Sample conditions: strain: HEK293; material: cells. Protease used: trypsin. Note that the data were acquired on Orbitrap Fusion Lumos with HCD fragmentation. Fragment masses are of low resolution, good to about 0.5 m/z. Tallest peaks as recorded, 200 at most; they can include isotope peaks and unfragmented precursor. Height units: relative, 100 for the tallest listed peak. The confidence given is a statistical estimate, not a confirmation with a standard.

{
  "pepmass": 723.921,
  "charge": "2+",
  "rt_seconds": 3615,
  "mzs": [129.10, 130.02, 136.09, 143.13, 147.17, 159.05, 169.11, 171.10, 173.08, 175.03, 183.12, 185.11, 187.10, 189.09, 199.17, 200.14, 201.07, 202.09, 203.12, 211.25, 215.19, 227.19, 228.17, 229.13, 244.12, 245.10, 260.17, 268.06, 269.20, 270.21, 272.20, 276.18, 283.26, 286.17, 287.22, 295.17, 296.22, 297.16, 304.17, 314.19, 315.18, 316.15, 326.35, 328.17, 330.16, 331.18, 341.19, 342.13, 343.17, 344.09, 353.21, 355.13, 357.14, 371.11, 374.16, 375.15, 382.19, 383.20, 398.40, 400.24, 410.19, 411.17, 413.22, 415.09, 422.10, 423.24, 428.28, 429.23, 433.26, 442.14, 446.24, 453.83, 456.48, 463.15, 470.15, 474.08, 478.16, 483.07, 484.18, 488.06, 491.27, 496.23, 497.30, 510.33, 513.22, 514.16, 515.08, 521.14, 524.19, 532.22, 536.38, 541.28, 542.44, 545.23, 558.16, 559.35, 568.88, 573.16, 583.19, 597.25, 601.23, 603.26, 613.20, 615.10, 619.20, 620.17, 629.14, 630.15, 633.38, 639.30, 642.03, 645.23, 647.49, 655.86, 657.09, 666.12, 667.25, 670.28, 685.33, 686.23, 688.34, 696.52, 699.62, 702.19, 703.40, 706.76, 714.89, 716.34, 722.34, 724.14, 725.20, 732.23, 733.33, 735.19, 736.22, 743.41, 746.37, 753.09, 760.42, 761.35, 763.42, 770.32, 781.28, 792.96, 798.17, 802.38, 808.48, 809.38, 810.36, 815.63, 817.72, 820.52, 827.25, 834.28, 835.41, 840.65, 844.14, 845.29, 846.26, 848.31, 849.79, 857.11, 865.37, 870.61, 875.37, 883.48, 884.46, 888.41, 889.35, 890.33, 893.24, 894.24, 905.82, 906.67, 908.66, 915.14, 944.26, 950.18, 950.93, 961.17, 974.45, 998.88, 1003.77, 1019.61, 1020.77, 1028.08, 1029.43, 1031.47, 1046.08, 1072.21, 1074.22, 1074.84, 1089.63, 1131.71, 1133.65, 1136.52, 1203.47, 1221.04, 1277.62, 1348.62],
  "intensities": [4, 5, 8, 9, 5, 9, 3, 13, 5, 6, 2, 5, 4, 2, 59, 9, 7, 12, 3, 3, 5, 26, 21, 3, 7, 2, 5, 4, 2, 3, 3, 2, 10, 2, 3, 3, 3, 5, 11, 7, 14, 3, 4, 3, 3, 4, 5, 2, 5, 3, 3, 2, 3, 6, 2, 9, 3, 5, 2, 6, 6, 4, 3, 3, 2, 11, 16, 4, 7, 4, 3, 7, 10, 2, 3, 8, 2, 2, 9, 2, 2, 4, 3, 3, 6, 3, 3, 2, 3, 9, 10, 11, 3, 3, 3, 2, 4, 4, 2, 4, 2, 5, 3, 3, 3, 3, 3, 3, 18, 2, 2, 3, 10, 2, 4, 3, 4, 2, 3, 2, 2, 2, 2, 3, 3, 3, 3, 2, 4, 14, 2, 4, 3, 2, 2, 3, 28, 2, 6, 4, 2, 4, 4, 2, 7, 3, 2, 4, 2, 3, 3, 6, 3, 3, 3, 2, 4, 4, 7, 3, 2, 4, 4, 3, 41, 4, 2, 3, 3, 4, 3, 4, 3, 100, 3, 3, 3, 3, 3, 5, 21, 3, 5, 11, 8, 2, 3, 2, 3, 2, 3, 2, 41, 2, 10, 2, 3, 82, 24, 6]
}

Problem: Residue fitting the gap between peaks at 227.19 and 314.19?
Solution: The residue mass of serine (S) is 87.03, which matches the gap of 87.00.

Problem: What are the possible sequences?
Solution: IISNLPSWIYLK (almost certain)

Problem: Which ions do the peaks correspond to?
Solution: 906.67: y7 | 199.17: a2 | 227.19: b2 | 428.28: b4 | 541.28: b5 | 1019.61: y8 | 423.24: y3 | 536.38: y4 | 1133.65: y9 | 159.05: imm. W | 136.09: imm. Y | 1020.77: y8 isotope | 314.19: b3 | 400.24: a4 | 260.17: y2 | 147.17: y1 | 429.23: b4 isotope | 296.22: b3-H2O | 542.44: b5 isotope

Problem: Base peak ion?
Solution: The signal at m/z 906.67 is annotated y7: the last 7 residues (PSWIYLK), charge 1+.